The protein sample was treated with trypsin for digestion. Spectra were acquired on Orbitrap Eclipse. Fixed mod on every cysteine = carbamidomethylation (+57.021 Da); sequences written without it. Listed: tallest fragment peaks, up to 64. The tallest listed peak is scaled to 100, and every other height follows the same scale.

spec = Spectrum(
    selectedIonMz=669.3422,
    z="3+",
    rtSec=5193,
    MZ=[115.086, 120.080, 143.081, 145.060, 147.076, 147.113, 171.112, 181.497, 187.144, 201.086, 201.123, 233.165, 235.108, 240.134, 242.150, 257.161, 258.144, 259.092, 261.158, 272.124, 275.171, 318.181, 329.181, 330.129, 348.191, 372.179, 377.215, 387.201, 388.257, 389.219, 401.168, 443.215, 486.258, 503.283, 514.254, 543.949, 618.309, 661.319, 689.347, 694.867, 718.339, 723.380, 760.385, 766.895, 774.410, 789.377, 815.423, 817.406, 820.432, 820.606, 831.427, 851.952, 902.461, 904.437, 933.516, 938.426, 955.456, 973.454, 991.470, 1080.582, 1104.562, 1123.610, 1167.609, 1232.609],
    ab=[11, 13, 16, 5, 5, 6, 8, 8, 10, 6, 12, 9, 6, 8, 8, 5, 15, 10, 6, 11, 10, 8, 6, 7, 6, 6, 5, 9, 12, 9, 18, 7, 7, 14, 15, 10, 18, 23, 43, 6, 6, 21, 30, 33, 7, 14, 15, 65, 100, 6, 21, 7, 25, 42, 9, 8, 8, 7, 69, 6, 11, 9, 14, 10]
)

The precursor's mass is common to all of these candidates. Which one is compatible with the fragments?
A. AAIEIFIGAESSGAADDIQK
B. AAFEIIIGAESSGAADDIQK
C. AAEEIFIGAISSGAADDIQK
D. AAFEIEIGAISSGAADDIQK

AAEEIFIGAISSGAADDIQK, candidate C.

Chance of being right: 99%
Peak assignments: 147.113: y1; 275.171: y2; 388.257: y3; 503.283: y4; 618.309: y5; 689.347: y6; 760.385: y7; 817.406: y8; 904.437: y9; 991.470: y10; 1104.562: y11; 1232.609: y13; 143.081: b2; 272.124: b3; 401.168: b4; 514.254: b5; 661.319: b6; 774.410: b7; 831.427: b8; 902.461: b9; 257.161: y2-H2O; 258.144: y2-NH3; 486.258: y4-NH3; 372.179: y7-NH3++; 973.454: y10-H2O; 115.086: a2; 145.060: int. SG; 171.112: int. IG; 201.086: int. AE; 201.123: int. IS; 233.165: int. IF-CO; 242.150: int. IQ; 259.092: int. EE; 261.158: int. IF; 318.181: int. FIG; 329.181: int. GAIS; 330.129: int. AEE; 389.219: int. FIGA; 443.215: int. AEEI; 120.080: imm(F)